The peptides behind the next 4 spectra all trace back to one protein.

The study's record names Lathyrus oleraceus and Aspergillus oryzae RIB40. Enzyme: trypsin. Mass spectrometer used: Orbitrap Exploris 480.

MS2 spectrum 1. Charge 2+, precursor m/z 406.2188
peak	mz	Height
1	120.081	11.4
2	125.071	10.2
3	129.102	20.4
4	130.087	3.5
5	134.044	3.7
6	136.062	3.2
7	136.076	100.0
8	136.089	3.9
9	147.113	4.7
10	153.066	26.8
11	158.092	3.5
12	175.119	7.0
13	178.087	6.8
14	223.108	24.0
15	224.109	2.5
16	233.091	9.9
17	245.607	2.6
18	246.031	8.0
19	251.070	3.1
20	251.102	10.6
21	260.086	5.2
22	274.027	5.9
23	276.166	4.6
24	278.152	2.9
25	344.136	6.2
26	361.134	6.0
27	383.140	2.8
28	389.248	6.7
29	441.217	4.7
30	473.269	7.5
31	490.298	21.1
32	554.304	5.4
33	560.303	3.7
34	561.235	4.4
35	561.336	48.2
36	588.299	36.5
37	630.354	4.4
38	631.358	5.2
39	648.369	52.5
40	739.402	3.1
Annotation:
m/z 175.12: y_1 +R
m/z 276.17: y_2 +T
m/z 389.25: y_3 +I
m/z 490.30: y_4 +T
m/z 561.34: y_5 +A
m/z 648.37: y_6 +S
m/z 251.10: b_2 +YS
m/z 158.09: y_1-NH3
m/z 473.27: y_4-NH3
m/z 630.35: y_6-H2O
m/z 233.09: b_2-H2O
m/z 223.11: a_2
m/z 136.08: Imm-Y
Suggested sequence: YSATITR (prob. 0.99)

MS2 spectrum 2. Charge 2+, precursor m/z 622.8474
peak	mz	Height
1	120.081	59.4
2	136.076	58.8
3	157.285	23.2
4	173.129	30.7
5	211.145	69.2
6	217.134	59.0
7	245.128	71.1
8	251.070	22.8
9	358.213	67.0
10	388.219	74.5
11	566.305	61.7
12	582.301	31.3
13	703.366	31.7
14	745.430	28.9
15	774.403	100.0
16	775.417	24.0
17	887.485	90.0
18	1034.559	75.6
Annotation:
m/z 388.22: y_4
m/z 703.37: y_7 +DLS
m/z 774.40: y_8 +A
m/z 887.49: y_9 +I
m/z 1034.56: y_10 +F
m/z 566.31: y_11(2+) +P
m/z 211.15: b_2 +IP
m/z 358.21: b_3 +F
m/z 217.13: internal PF-CO
m/z 245.13: internal PF
m/z 120.08: Imm-F
Suggested sequence: IPFIADLSPSGK (prob. 0.99)

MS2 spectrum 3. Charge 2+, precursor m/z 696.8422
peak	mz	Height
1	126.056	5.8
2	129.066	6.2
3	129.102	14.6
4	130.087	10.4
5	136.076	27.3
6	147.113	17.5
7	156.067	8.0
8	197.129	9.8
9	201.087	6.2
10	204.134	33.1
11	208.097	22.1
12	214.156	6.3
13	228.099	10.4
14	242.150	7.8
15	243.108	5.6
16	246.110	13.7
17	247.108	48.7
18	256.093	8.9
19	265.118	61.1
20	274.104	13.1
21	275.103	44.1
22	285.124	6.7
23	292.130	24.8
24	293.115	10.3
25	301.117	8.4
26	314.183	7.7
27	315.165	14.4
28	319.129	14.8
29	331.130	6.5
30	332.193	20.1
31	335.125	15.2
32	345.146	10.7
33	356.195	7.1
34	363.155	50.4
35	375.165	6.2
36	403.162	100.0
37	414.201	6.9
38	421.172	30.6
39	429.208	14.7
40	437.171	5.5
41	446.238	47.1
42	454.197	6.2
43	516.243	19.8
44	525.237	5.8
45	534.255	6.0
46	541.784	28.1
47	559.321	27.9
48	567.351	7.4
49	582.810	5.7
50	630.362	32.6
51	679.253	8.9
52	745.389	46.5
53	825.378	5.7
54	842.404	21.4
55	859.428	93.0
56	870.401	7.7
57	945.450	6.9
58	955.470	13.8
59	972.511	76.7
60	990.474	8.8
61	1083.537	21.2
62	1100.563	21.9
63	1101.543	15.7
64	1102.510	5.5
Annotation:
m/z 147.11: y_1 +K
m/z 204.13: y_2 +G
m/z 332.19: y_3 +Q
m/z 446.24: y_4 +N
m/z 559.32: y_5 +L
m/z 630.36: y_6 +A
m/z 745.39: y_7 +D
m/z 859.43: y_8 +N
m/z 972.51: y_9 +L
m/z 1100.56: y_10 +Q
m/z 293.12: b_2 +EY
m/z 421.17: b_3 +Q
m/z 534.26: b_4 +L
m/z 129.10: y_1-H2O
m/z 130.09: y_1-NH3
m/z 314.18: y_3-H2O
m/z 315.17: y_3-NH3
m/z 429.21: y_4-NH3
m/z 842.40: y_8-NH3
m/z 1083.54: y_10-NH3
m/z 541.78: y_10-H2O(2+)
m/z 275.10: b_2-H2O
m/z 403.16: b_3-H2O
m/z 516.24: b_4-H2O
m/z 265.12: a_2
m/z 214.16: internal QL-CO
m/z 242.15: internal QL
m/z 243.11: internal NQ
m/z 292.13: internal YQ
m/z 301.12: internal NDA
m/z 356.20: internal QLN
m/z 414.20: internal LNDA
m/z 136.08: Imm-Y
Suggested sequence: EYQLNDALNQGK (prob. 0.99)

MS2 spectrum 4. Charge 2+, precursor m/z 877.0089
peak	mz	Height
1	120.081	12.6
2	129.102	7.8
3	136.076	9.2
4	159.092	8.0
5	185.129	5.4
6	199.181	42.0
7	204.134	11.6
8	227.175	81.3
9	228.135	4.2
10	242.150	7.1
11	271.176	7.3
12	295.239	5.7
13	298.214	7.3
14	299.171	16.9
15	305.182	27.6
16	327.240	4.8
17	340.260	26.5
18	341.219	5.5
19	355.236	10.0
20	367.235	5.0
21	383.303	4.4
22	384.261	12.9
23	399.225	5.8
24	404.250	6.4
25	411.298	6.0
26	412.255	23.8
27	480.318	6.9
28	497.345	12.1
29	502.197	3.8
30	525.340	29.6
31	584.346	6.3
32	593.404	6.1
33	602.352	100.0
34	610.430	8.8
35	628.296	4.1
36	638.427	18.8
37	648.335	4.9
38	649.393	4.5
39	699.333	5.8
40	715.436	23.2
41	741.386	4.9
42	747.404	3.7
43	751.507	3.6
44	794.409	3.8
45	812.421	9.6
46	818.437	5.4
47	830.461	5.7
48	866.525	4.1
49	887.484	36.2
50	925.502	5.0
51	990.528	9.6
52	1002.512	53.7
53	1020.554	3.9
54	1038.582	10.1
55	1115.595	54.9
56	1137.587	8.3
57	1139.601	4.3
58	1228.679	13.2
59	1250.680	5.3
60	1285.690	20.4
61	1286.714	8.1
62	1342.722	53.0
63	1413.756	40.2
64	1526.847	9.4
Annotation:
m/z 204.13: y_2 +GK
m/z 305.18: y_3 +T
m/z 404.25: y_4 +V
m/z 602.35: y_6 +PT
m/z 715.44: y_7 +I
m/z 830.46: y_8 +D
m/z 887.48: y_9 +G
m/z 1002.51: y_10 +D
m/z 1115.60: y_11 +L
m/z 1228.68: y_12 +L
m/z 1285.69: y_13 +G
m/z 1342.72: y_14 +G
m/z 1413.76: y_15 +A
m/z 1526.85: y_16 +I
m/z 227.18: b_2 +LL
m/z 340.26: b_3 +I
m/z 411.30: b_4 +A
m/z 525.34: b_6 +GG
m/z 638.43: b_7 +L
m/z 751.51: b_8 +L
m/z 1038.58: b_11 +DGD
m/z 129.10: y_1-H2O
m/z 584.35: y_6-H2O
m/z 199.18: a_2
m/z 383.30: a_4
m/z 497.35: a_6
m/z 610.43: a_7
m/z 185.13: internal IA
m/z 228.14: internal GGL
m/z 242.15: internal IAG
m/z 298.21: internal LIA
m/z 299.17: internal IAGG
m/z 341.22: internal GGLL
m/z 355.24: internal LIAG
m/z 399.23: internal GLLD
Suggested sequence: LLIAGGLLDGDIPTVTGK (prob. 0.99)

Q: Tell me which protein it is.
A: dihydroxy-acid dehydratase (AO090009000414, Q2UU88, Aspergillus oryzae).

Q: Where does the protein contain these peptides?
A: YSATITR (39-45), IPFIADLSPSGK (350-361), LLIAGGLLDGDIPTVTGK (379-396), EYQLNDALNQGK (462-473).

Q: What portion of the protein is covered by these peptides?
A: 49 out of 608 residues (8%).